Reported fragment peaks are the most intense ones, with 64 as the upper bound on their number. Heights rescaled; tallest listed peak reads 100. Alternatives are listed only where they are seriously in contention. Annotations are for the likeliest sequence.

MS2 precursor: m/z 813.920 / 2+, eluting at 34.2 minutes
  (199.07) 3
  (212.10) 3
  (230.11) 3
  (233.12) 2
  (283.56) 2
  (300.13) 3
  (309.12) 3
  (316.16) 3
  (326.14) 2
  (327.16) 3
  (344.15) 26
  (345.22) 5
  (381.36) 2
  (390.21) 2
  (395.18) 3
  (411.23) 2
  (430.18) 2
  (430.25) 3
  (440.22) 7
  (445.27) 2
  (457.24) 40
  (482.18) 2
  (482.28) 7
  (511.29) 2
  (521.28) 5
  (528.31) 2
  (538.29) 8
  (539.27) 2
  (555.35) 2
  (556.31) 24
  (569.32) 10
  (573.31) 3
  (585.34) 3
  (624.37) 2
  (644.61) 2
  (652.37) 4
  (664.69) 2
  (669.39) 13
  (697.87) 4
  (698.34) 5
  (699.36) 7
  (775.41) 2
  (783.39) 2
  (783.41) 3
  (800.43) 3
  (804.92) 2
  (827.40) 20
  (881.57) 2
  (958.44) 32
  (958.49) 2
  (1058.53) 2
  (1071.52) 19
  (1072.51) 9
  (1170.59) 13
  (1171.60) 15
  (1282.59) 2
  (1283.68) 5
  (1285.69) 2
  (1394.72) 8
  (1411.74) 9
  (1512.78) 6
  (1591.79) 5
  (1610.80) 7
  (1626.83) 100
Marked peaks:
y3 +LGR	345.22
y4 +H	482.28
y5 +S	569.32
y7 +EE	827.40
y8 +M	958.44
y9 +L	1071.52
y10 +V	1170.59
y11 +L	1283.68
y12 +Q	1411.74
y13 +T	1512.78
b3 +NTQ	344.15
b4 +L	457.24
b5 +V	556.31
b6 +L	669.39
b7 +M	800.43
b9 +EE	1058.53
b11 +SH	1282.59
b12++ +L	698.34
y12-NH3	1394.72
b2-NH3	199.07
b3-H2O	326.14
b4-NH3	440.22
b5-H2O	538.29
b5-NH3	539.27
b6-NH3	652.37
b7-NH3	783.41
a3	316.16
a5	528.31
precursor-H2O++	804.92
precursor	1626.83
internal TQ	230.11
y10 iso1	1171.60
Best hit: NTQLVLMEESHLGR, 99%
Chemical formula: C68H115N21O23S
Matched intensity: 81%
Bonds covered: 11 of 13
Protein match: Methylmalonyl-CoA mutase beta subunit (CCNA_02458, A0A0H3C946)

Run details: Biological source: Caulobacter vibrioides NA1000. The sample: strain: NA1000; medium: PYE. The digestion used trypsin. The instrument used was timsTOF Pro.